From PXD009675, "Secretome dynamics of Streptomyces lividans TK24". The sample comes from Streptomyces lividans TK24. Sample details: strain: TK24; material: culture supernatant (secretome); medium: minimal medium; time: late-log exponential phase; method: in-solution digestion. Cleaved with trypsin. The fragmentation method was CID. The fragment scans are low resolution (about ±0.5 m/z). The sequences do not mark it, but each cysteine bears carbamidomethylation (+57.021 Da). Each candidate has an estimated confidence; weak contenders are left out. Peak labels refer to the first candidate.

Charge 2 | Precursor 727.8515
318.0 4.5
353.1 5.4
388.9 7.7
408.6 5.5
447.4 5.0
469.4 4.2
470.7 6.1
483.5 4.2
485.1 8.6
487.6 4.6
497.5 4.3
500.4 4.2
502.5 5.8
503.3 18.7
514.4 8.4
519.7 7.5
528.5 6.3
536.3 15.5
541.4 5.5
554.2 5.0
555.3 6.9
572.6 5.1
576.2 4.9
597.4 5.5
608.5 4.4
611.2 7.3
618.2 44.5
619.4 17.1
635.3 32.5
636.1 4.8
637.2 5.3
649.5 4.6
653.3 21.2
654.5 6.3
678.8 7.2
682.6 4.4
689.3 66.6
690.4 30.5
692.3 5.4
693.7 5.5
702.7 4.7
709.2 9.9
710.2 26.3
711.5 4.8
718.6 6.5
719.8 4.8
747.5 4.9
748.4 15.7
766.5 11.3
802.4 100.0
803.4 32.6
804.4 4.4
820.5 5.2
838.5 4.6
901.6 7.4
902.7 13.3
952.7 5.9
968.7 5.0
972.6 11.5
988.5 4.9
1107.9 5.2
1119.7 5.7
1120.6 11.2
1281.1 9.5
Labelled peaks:
m/z 503.3: y4
m/z 536.3: b5-H2O
m/z 554.2: b5
m/z 618.2: y5
m/z 619.4: y5 M+1
m/z 635.3: b6-H2O
m/z 636.1: b6-H2O M+1
m/z 653.3: b6
m/z 654.5: b6 M+1
m/z 689.3: y6
m/z 690.4: y6 M+1
m/z 748.4: b7-H2O
m/z 766.5: b7
m/z 802.4: y7
m/z 803.4: y7 M+1
m/z 901.6: y8
m/z 972.6: y9
m/z 1119.7: y10
Interpretation: SFTM(ox)AVIADDNVR - 99%
Modified residues: oxidation on M4
Chemical formula: C61H99N17O22S
Cleavages seen: 7 of 12
Protein match: Solute-binding protein family 5 domain-containing protein (SLIV_06170, A0ABM5QWU8)
Precursor neutral mass: 1453.688 Da